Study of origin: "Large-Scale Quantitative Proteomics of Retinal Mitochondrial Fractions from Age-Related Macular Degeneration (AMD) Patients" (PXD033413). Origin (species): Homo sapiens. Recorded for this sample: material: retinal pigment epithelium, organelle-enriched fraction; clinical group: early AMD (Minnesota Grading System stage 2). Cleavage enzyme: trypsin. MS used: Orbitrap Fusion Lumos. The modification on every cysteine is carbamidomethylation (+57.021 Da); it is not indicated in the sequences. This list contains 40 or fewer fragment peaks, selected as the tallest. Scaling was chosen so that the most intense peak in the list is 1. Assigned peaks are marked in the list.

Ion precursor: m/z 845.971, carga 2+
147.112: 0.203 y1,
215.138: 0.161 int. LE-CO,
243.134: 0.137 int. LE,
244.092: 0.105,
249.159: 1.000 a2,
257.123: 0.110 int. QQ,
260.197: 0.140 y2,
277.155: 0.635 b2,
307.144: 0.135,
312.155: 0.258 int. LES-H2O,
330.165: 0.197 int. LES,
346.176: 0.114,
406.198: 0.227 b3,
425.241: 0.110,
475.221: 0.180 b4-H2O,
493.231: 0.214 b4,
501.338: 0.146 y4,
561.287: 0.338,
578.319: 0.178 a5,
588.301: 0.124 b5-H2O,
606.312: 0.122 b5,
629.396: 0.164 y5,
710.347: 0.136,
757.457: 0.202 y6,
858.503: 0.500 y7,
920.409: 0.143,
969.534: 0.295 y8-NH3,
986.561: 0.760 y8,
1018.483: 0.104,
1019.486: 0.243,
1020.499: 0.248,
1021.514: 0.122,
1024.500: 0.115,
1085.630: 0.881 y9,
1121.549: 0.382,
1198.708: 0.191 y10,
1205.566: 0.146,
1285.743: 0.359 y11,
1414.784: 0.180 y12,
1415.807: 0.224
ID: YLESLVQTQQQLIK
Estimated probability: 0.99
Chemical formula: C76H127N19O24; Theoretical neutral mass: 1689.9301 Da; Matched intensity: 74%; Protein match: Sorting nexin-2 (SNX2, O60749); Protein's organism: Homo sapiens; Order taken from the database: Y1-L2, Q11-L12